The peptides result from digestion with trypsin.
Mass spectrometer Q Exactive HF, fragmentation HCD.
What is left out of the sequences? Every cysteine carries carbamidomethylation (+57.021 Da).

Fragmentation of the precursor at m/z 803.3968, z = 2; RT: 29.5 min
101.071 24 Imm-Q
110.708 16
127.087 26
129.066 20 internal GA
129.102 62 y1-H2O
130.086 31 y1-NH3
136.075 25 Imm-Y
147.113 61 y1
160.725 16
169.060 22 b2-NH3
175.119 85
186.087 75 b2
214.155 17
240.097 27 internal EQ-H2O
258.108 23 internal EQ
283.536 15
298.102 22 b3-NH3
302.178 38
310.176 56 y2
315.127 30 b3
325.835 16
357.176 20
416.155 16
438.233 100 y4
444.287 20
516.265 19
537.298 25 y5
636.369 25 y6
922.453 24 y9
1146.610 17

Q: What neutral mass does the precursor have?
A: Computed: 1604.779 Da. Method: (m/z − 1.00728) × 2.

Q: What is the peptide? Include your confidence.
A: ANEQLQNGDVVGAYK
Certainty: very strong, 99%

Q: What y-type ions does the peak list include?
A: y1, y2, y4, y5, y6 and y9.

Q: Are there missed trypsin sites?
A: There are none.

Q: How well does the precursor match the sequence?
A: theoretical_mz=803.3970; error=-0.3 ppm.

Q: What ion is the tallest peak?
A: m/z 438.233 = y4; the last 4 residues (GAYK), charge 1+.